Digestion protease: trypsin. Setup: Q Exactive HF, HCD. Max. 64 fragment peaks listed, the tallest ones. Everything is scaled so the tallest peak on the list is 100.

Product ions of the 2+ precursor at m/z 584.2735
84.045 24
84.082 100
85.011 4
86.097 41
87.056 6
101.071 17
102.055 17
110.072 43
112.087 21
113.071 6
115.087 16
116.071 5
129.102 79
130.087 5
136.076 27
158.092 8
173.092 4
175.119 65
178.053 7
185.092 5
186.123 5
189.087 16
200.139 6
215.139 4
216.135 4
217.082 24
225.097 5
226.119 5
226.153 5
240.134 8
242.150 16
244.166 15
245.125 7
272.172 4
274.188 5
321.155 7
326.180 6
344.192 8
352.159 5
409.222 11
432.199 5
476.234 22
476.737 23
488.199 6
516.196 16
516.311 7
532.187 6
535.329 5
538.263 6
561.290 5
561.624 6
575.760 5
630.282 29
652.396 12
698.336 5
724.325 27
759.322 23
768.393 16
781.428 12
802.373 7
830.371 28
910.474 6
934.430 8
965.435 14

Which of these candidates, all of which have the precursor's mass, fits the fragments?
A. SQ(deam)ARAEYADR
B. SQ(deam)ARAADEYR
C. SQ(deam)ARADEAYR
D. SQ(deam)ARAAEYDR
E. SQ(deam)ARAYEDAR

SQ(deam)ARADEAYR, candidate C.

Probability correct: 98%
Fragment ions: 84.05 -> imm E-H2O, 102.06 -> imm E, 112.09 -> imm R-NH3, 136.08 -> imm Y, 158.09 -> y1-NH3, 175.12 -> y1, 189.09 -> a2, 217.08 -> b2, 321.16 -> y2-NH3, 409.22 -> y3, 432.20 -> y7-NH3++, 476.23 -> y8++, 476.74 -> y8++ iso1, 538.26 -> y4, 575.76 -> precursor-NH3++, 630.28 -> b6, 724.33 -> y6, 759.32 -> b7, 802.37 -> a8, 830.37 -> b8, 934.43 -> y8-NH3